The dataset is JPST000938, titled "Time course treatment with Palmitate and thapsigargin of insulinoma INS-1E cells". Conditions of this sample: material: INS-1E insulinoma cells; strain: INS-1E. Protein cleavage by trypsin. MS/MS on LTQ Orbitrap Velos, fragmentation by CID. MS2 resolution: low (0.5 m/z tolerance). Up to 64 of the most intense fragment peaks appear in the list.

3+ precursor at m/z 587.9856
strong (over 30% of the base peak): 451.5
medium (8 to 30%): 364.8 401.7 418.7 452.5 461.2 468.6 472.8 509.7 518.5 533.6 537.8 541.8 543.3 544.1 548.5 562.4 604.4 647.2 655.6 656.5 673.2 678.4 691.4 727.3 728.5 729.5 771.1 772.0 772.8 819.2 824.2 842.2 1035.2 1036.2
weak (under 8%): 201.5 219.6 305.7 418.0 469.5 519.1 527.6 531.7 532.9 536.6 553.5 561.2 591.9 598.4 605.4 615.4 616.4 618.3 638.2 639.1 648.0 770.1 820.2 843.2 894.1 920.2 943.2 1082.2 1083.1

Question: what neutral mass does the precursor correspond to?
(m/z − 1.00728) × 3 = 1760.935 Da.

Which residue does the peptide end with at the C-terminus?
K = lysine.

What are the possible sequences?
(+304.21)-IDASQTDFEK(+304.21)
Certainty: 99%

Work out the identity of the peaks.
451.5 → y1 or b6-H2O^2
461.2 → b6^2
518.5 → b7^2
536.6 → y6^2
591.9 → b8^2
604.4 → b3
605.4 → b3 isotope
615.4 → y8^2
647.2 → b9-H2O^2
656.5 → b9^2
673.2 → y9^2 or b4-H2O
691.4 → b4
727.3 → y3
728.5 → y3 isotope
842.2 → y4
843.2 → y4 isotope
920.2 → b6

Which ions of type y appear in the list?
y3, y4, y6 and y8.